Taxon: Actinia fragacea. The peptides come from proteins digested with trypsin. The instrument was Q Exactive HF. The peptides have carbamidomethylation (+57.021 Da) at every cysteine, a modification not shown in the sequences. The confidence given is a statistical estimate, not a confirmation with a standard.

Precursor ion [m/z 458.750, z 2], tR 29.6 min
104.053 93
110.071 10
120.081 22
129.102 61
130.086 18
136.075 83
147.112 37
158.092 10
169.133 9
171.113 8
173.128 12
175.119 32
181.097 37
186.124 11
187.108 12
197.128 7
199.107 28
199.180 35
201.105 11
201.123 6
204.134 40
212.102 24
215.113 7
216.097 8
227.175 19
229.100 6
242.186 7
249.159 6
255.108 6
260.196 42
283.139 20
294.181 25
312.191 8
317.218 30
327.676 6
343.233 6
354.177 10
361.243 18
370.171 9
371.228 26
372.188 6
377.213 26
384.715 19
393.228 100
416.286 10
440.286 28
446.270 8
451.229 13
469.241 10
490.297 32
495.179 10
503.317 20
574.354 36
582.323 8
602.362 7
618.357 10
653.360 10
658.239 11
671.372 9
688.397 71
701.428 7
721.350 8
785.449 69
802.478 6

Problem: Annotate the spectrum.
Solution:
  147.112 y1
  204.134 y2
  317.218 y3
  416.286 y4
  503.317 y5
  574.354 y6
  688.397 y7
  785.449 y8
  393.228 y8++
  229.100 b2
  129.102 y1-H2O
  130.086 y1-NH3
  186.124 y2-H2O
  187.108 y2-NH3
  671.372 y7-NH3
  384.715 y8-NH3++
  201.105 a2
  171.113 int. LG
  212.102 int. PN
  283.139 int. PNA
  370.171 int. PNAS
  371.228 int. ASVL
  372.188 int. NASV
  469.241 int. PNASV
  582.323 int. PNASVL
  104.053 M immonium

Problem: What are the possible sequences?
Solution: {"MPNASVLGK": "99%"}

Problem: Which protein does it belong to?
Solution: Fucose-1-phosphate guanylyltransferase-like (LOC116302230, A0A6P8IKK2, Actinia tenebrosa), residues 127 to 135.

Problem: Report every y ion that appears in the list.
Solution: y1, y2, y3, y4, y5, y6, y7 and y8.

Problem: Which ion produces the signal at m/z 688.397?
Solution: That's y7 at m/z 688.397, in other words the last 7 residues (NASVLGK), charge 1+.